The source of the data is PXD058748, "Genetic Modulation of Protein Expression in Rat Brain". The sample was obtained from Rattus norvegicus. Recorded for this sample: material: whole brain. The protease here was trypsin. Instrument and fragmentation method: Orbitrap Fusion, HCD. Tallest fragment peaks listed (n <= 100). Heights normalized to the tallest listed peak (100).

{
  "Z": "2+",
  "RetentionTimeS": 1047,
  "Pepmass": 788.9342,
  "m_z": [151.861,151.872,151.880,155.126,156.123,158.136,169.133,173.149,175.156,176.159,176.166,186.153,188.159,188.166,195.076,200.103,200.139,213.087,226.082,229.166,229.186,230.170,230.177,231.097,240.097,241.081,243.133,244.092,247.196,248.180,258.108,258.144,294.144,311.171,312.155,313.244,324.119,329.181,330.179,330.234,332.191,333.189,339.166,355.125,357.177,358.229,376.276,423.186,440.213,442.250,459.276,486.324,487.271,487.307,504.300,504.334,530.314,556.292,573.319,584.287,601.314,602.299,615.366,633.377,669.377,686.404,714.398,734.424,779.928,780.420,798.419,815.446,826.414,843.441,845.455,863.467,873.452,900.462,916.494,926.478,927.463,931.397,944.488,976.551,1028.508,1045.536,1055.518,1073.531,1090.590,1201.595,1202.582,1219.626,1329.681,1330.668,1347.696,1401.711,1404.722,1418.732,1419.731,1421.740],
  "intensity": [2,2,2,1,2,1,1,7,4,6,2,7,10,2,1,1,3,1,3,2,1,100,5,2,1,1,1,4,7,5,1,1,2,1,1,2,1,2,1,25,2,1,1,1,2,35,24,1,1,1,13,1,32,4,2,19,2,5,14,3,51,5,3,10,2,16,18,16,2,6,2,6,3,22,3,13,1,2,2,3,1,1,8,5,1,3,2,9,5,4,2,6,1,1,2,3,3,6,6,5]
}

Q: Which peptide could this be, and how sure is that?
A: [TMT6plex]-QENIETEQK[TMT6plex]
Posterior probability: 99%

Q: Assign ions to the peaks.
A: 213.087 int(ET-H2O) | 226.082 int(EN-H2O) | 230.170 cleaved tag | 231.097 int(ET) | 240.097 int(EQ-H2O) | 243.133 int(IE) | 244.092 int(EN) | 258.108 int(EQ) | 330.234 a1 | 339.166 int(ENI-H2O) | 357.177 int(ENI) | 358.229 b1 | 376.276 y1 | 459.276 a2 | 486.324 y2-H2O | 487.271 b2 | 487.307 y2-NH3 | 504.334 y2 | 573.319 a3 | 584.287 b3-NH3 | 601.314 b3 | 615.366 y3-H2O | 633.377 y3 | 686.404 a4 | 714.398 b4 | 734.424 y4 | 779.928 p-H2O^2 | 780.420 p-NH3^2 | 815.446 a5 | 826.414 b5-NH3 | 843.441 b5 | 845.455 y5-H2O | 863.467 y5 | 916.494 a6 | 926.478 b6-H2O | 927.463 b6-NH3 | 944.488 b6 | 976.551 y6 | 1045.536 a7 | 1055.518 b7-H2O | 1073.531 b7 | 1090.590 y7 | 1201.595 b8 | 1219.626 y8